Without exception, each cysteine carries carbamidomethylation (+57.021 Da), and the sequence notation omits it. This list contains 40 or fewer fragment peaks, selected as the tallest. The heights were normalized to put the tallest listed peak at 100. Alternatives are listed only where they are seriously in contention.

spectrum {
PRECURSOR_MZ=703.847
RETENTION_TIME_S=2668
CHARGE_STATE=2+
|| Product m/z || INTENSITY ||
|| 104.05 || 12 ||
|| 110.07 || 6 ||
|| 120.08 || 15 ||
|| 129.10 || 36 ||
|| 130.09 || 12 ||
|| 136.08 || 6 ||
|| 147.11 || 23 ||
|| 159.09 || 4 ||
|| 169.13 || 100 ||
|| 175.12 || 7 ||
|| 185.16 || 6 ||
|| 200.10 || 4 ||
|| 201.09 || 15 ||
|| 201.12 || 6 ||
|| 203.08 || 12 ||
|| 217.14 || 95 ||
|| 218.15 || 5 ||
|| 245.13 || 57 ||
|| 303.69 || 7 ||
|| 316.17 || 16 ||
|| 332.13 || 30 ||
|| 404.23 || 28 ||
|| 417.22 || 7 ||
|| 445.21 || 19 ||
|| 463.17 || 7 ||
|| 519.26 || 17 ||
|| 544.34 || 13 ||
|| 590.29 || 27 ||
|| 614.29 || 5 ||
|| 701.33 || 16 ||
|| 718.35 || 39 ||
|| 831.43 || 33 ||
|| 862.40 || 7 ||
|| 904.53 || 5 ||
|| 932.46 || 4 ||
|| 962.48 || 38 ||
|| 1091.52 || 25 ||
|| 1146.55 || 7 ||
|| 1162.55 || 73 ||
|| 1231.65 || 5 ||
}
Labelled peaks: 217.14 a2 | 1162.55 y10 | 245.13 b2 | 718.35 y6 | 962.48 y8 | 129.10 y1-H2O | 831.43 y7 | 332.13 int MAE | 404.23 y3 | 590.29 y5 | 1091.52 y9 | 147.11 y1 | 445.21 b4 | 519.26 y4 | 316.17 b3 | 701.33 y6-NH3 | 201.09 int AE | 104.05 immonium M | 130.09 y1-NH3 | 203.08 int MA | 417.22 a4 | 463.17 int MAEM | 201.12 y2-NH3 | 218.15 y2 | 159.09 immonium W | 200.10 int QA
ID: LMAEMIQADWAK - 99%
Elemental formula: C62H99N15O18S2
Residues the ladder does not order: L1-M2

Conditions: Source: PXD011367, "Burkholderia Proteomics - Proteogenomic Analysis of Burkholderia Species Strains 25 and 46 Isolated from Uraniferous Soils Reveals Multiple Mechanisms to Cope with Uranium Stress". Species: Burkholderia sp. H5.7(2011). Sample details: strain: SRS-46; genome: SAMN08567954; material: cells; treatment: uranyl nitrate; dose: 1000 µM uranium; time: 1 day; medium: 4 M medium with 0.04% yeast extract. The protease used was trypsin. Acquired on Q Exactive.